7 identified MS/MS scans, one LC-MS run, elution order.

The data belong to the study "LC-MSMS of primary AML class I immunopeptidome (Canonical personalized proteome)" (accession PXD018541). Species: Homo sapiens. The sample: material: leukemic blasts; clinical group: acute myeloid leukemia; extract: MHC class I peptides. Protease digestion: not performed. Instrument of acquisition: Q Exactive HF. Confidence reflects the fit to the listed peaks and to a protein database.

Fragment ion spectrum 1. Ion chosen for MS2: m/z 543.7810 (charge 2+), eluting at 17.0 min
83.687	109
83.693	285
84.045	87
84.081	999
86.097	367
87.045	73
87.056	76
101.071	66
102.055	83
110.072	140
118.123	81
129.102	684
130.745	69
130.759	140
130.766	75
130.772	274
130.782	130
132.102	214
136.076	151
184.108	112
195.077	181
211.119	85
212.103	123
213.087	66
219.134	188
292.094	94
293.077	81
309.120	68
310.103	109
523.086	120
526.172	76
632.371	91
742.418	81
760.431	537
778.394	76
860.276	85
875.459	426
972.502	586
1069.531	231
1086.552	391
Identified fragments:
84.045	imm E-H2O
84.081	imm K-NH3
86.097	imm L/I
87.056	a1
101.071	imm Q
102.055	imm E
132.102	y1
184.108	a2
195.077	b2-NH3
212.103	b2
219.134	y2
309.120	b3-H2O
310.103	b3-NH3
632.371	y5
742.418	y6-H2O
760.431	y6
875.459	y7
1086.552	precursor
Likeliest peptide: NPDQRKESL
Match probability: 99%
Lower-ranked matches: none close
Precursor error: +0.8 ppm; Species: Homo sapiens; Observed mass: 1085.547 Da; Order not shown by the fragments: N1-P2, R5-E7

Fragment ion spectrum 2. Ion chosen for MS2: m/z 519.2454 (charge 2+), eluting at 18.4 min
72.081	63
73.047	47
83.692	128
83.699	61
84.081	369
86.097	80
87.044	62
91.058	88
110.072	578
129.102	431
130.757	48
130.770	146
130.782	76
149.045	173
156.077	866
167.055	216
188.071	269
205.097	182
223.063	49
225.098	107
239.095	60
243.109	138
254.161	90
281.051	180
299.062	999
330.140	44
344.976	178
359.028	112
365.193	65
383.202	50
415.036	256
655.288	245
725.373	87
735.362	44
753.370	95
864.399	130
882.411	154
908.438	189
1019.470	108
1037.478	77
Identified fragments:
110.072	imm H
156.077	y1
225.098	y2-H2O
243.109	y2
330.140	y3
365.193	b3-H2O
383.202	b3
655.288	y6
864.399	b8-H2O
882.411	b8
908.438	y8
1037.478	precursor
Likeliest peptide: EPRPPMSSH
Match probability: 99%
Lower-ranked matches: none close
Precursor error: +0.2 ppm; Species: Homo sapiens; Observed mass: 1036.476 Da; Order not shown by the fragments: P2-R3, P4-M6

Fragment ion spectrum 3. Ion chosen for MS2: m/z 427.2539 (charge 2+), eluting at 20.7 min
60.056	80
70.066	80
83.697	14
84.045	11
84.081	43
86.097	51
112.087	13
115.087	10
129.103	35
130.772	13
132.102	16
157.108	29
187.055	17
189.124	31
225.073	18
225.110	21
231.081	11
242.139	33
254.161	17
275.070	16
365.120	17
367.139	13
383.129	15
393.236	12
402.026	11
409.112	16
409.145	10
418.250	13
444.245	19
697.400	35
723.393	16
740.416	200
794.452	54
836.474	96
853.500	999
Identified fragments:
70.066	imm P
86.097	imm L/I
112.087	imm R-NH3
132.102	y1
189.124	y2
254.161	b2
393.236	b3-NH3
418.250	precursor-H2O++
444.245	y5
697.400	y7
853.500	precursor
Likeliest peptide: RPRPGTGL
Match probability: 85%
Lower-ranked matches: none of these, 15%
Precursor error: +0.3 ppm; Species: Homo sapiens; Observed mass: 852.493 Da; Order not shown by the fragments: P4-T6

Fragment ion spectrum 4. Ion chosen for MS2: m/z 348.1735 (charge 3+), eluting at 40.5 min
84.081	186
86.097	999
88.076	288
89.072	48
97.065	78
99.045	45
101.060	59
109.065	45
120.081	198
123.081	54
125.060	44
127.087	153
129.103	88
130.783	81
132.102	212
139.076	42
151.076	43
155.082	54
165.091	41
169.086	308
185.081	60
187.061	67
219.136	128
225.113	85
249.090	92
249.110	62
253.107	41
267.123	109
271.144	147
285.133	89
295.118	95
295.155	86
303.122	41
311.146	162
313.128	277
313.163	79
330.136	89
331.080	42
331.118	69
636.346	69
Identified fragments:
86.097	imm L/I
120.081	imm F
127.087	a2
132.102	y1
155.082	b2
636.346	y5
Likeliest peptide: GPDHNRSFI
Match probability: 90%
Lower-ranked matches: none close
Precursor error: -0.5 ppm; Species: Homo sapiens; Observed mass: 1041.499 Da; Order not shown by the fragments: G1-P2, D3-H4, N5-F8

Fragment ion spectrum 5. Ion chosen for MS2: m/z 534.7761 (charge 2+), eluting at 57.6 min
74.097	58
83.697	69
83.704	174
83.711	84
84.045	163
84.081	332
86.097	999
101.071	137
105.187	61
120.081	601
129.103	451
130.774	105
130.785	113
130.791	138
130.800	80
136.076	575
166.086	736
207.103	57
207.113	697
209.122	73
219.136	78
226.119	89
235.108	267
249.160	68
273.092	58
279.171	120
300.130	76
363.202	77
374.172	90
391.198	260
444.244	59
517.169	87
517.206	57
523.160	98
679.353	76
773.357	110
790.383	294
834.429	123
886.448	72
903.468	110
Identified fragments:
84.045	imm Q-NH3
84.081	imm K-NH3
86.097	imm L/I
101.071	imm Q
120.081	imm F
136.076	imm Y
166.086	y1
207.113	internal-YA-CO
235.108	internal-YA
279.171	y2
300.130	internal-QNG
363.202	b3
773.357	b7-NH3
790.383	b7
886.448	b8-NH3
903.468	b8
Likeliest peptide: KYAQNGQLF
Match probability: 90%
Lower-ranked matches: none close
Precursor error: -2.2 ppm; Species: Homo sapiens; Observed mass: 1067.538 Da; Order not shown by the fragments: K1-A3, Q4-Q7

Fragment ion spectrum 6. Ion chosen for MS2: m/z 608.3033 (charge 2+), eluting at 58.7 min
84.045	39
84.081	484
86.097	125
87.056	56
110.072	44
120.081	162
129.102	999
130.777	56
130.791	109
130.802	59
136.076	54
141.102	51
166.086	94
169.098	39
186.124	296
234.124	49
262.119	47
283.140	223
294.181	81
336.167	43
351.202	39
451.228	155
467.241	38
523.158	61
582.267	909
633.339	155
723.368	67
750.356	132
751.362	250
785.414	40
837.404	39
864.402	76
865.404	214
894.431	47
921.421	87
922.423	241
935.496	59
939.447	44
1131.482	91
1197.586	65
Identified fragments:
84.045	imm E-H2O
84.081	imm K-NH3
86.097	imm L/I
120.081	imm F
136.076	imm Y
166.086	y1
294.181	y2
351.202	y3
837.404	a7
865.404	b7
894.431	a8
922.423	b8
Likeliest peptide: EYSLDTRGKF
Match probability: 90%
Lower-ranked matches: none close
Precursor error: -0.9 ppm; Species: Homo sapiens; Observed mass: 1214.592 Da; Order not shown by the fragments: E1-R7
Likely interfering peptide: RYFDPANGKF, charge 2, m/z 607.80; its peaks: b3 467.241, b4 582.267, y6 633.339, b6 750.356, b7 864.402, b8 921.421

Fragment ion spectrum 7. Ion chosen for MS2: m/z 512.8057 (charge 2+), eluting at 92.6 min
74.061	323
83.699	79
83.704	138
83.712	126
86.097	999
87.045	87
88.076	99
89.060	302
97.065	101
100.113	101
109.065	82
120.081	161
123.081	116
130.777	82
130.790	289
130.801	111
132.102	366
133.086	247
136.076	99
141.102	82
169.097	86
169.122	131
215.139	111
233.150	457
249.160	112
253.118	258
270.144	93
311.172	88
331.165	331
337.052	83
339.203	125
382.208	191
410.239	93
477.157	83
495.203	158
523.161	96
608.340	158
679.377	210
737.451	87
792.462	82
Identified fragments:
74.061	imm T
86.097	imm L/I
132.102	y1
141.102	a2
169.097	b2
215.139	y2-H2O
233.150	y2
270.144	b3
339.203	internal-PIQ
410.239	internal-PIQA
608.340	b6
679.377	b7
737.451	y7-H2O
792.462	b8
Likeliest peptide: APTPIQALTL
Match probability: 99%
Lower-ranked matches: none close
Precursor error: +0.4 ppm; Species: Homo sapiens; Observed mass: 1023.597 Da; Order not shown by the fragments: A1-P2, P4-Q6